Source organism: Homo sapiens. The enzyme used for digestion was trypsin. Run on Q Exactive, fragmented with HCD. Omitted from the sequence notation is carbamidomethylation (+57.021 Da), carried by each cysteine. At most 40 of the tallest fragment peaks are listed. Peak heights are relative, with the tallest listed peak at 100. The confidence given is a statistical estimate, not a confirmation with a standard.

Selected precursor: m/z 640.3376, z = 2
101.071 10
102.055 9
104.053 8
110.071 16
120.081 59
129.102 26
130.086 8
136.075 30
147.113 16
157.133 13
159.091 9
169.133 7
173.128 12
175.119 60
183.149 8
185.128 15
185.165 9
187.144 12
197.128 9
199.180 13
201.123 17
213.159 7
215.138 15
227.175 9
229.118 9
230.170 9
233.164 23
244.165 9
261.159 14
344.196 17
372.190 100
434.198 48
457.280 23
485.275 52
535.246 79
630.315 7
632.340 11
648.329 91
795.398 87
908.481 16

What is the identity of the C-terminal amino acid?
Residue: arginine (R).

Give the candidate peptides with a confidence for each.
[Gln->pyro-Glu]-QFLLFLTGSDR (confidence 0.99)

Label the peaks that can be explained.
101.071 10 immonium Q
102.055 9 n/a
104.053 8 n/a
110.071 16 n/a
120.081 59 immonium F
129.102 26 n/a
130.086 8 n/a
136.075 30 n/a
147.113 16 n/a
157.133 13 n/a
159.091 9 n/a
169.133 7 n/a
173.128 12 n/a
175.119 60 y1
183.149 8 n/a
185.128 15 n/a
185.165 9 n/a
187.144 12 internal LT-28
197.128 9 internal LT-18
199.180 13 internal LL-28
201.123 17 n/a
213.159 7 n/a
215.138 15 internal LT
227.175 9 internal LL
229.118 9 n/a
230.170 9 n/a
233.164 23 internal FL-28
244.165 9 n/a
261.159 14 internal FL
344.196 17 a3
372.190 100 b3
434.198 48 y4
457.280 23 a4
485.275 52 b4
535.246 79 y5
630.315 7 y6-18
632.340 11 b5
648.329 91 y6
795.398 87 y7
908.481 16 y8